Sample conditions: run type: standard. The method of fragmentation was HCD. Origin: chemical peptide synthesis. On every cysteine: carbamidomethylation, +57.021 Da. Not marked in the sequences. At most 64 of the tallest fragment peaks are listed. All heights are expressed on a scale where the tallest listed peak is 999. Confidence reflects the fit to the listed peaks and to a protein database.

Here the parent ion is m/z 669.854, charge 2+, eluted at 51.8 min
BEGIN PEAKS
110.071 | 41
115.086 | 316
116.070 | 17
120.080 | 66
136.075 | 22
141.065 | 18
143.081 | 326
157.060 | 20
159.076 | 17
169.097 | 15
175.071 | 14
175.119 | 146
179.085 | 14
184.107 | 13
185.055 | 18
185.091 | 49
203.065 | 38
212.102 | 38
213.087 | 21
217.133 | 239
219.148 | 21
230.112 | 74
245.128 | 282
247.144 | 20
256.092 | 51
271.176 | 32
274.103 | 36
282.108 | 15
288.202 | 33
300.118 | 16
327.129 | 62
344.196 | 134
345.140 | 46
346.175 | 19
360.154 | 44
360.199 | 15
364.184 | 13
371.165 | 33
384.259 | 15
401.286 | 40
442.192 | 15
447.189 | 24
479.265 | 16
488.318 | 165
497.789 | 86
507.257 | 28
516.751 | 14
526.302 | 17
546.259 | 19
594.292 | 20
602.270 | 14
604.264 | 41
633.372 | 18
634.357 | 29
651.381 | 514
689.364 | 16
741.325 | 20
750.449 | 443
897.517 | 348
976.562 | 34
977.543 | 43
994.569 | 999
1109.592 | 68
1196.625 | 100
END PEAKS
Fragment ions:
  175.119 y1 +R
  288.202 y2 +L
  401.286 y3 +L
  488.318 y4 +S
  651.381 y5 +Y
  750.449 y6 +V
  897.517 y7 +F
  994.569 y8 +P
  497.789 y8(2+)
  1109.592 y9 +D
  1196.625 y10 +S
  143.081 b2 +AA
  230.112 b3 +S
  345.140 b4 +D
  442.192 b5 +P
  271.176 y2-NH3
  384.259 y3-NH3
  633.372 y5-H2O
  634.357 y5-NH3
  976.562 y8-H2O
  977.543 y8-NH3
  212.102 b3-H2O
  327.129 b4-H2O
  115.086 a2
  141.065 int(AS-H2O)
  159.076 int(AS)
  175.071 int(SD-CO)
  185.055 int(SD-H2O)
  185.091 int(DP-CO)
  203.065 int(SD)
  213.087 int(DP)
  217.133 int(PF-CO)
  219.148 int(FV-CO)
  245.128 int(PF)
  247.144 int(FV)
  256.092 int(ASD-H2O)
  274.103 int(ASD)
  282.108 int(SDP-H2O)
  300.118 int(SDP)
  344.196 int(PFV)
  346.175 int(YSL-H2O)
  360.154 int(DPF)
  364.184 int(YSL)
  447.189 int(SDPF)
  507.257 int(PFVY)
  594.292 int(PFVYS)
  120.080 imm. F
  136.075 imm. Y
Best candidate: AASDPFVYSLLR
Confidence: confident
Calculated monoisotopic mass: 1337.6980 Da | Share of listed intensity explained: 94%